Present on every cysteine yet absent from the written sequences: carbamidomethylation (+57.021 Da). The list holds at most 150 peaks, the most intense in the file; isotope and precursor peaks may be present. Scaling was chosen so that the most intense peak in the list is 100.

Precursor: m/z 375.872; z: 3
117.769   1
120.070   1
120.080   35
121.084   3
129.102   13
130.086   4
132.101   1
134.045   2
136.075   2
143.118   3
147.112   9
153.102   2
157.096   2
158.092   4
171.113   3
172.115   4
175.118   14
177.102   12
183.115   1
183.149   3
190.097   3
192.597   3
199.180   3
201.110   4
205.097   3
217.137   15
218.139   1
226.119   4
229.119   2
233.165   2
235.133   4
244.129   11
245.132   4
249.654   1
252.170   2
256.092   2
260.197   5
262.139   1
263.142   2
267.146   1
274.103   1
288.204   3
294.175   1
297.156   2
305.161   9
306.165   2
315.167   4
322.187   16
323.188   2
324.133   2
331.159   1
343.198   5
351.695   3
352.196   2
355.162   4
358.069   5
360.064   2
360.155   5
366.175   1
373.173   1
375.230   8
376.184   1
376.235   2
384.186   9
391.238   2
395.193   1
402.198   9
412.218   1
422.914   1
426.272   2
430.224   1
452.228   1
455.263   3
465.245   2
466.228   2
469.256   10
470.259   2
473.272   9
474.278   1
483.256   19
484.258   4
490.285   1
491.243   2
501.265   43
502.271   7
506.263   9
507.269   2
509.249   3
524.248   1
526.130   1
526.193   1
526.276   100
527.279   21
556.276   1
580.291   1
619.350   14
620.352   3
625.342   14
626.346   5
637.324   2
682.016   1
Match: KDASVVGFFR
Est. probability: 99%
Formula: C52H80N14O14
Explained intensity: 70%
Backbone bonds with an ion: 8 of 9
Measured neutral mass: 1124.594 Da
Cleavage: one end was not made by the enzyme
Order taken from the database: K1-D2
Annotated peaks: 120.08 (imm F), 121.08 (imm F 13C), 129.10 (VG-28 internal), 157.10 (VG internal), 158.09 (y_1-17), 175.12 (y_1), 177.10 (GF-28 internal), 192.60 (b_4-18^2), 205.10 (GF internal), 226.12 (b_2-18), 235.13 (y_3^2), 244.13 (b_2), 245.13 (b_2 13C), 256.09 (DAS-18 internal), 274.10 (DAS internal), 297.16 (b_3-18), 305.16 (y_2-17), 306.17 (y_2-17 13C), 315.17 (b_3), 322.19 (y_2), 323.19 (y_2 13C), 343.20 (SVVG internal), 373.17 (DASV internal), 384.19 (b_4-18), 402.20 (b_4), 452.23 (y_3-17), 469.26 (y_3), 470.26 (y_3 13C), 473.27 (a_5), 474.28 (a_5 13C), 483.26 (b_5-18), 484.26 (b_5-18 13C), 501.27 (b_5), 502.27 (b_5 13C), 509.25 (y_4-17), 526.28 (y_4), 527.28 (y_4 13C), 625.34 (y_5), 626.35 (y_5 13C)

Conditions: Taxonomy: Cricetulus griseus. The study asks how lowering culture temperature changes the proteome of a monoclonal antibody-producing CHO-K1 cell line. Shake-flask cultures were grown at 37 °C, and after 48 h some flasks were shifted to 31 °C while the others stayed at 37 °C. Cells were sampled for label-free LC-MS/MS proteomics. Recorded for this sample: strain: CHO-K1 (monoclonal antibody producing); material: cells; medium: SFM-II; treatment: temperature shift to 31 °C. Proteins were cut into peptides with trypsin. Spectra were recorded on Orbitrap Eclipse using HCD fragmentation.